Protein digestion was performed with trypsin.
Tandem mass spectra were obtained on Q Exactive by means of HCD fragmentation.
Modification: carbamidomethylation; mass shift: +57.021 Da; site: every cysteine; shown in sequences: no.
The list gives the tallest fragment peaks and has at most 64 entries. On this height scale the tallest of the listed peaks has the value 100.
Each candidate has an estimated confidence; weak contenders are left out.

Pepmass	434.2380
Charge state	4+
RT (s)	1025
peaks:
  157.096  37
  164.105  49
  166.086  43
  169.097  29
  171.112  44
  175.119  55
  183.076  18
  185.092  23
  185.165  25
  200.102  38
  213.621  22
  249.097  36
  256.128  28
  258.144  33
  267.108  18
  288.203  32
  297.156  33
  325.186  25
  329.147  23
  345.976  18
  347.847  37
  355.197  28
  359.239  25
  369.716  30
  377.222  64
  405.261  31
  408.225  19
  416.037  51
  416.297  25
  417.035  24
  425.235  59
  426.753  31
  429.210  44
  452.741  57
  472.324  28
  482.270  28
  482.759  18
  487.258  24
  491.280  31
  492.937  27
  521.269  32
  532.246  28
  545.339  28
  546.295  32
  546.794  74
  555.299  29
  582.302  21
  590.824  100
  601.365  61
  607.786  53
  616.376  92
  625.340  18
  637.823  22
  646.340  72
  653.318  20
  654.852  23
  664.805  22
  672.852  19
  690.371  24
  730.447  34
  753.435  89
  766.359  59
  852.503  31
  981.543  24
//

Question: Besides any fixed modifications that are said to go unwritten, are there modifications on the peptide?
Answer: Nope.

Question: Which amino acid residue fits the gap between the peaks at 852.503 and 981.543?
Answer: Gap of 129.040 observed, consistent with residue mass 129.043 for glutamate (E).

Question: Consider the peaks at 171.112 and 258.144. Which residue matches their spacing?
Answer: Between the peaks lies a gap of 87.032, matching serine (S), for which the residue mass is 87.032.

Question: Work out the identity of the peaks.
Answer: y3 at 416.297; y4 at 545.339; y5 at 616.376; y6 at 753.435; y6++ at 377.222; y7 at 852.503; y7++ at 426.753; y8 at 981.543; y8++ at 491.280; y10++ at 590.824; y11++ at 654.852; y12++ at 690.371; y13+++ at 492.937; b2 at 171.112; b3 at 258.144; b4 at 355.197; y8-H2O++ at 482.270; y8-NH3++ at 482.759; y9-H2O++ at 546.295; y9-NH3++ at 546.794; y11-NH3++ at 646.340; b5-H2O at 408.225; int SP-CO at 157.096; int PA at 169.097; int SP at 185.092; int AQ at 200.102; int ASP at 256.128; int PAQ at 297.156; int AQE at 329.147

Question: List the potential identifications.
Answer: VASPAQAQEVHAELRK
Conf.: 99%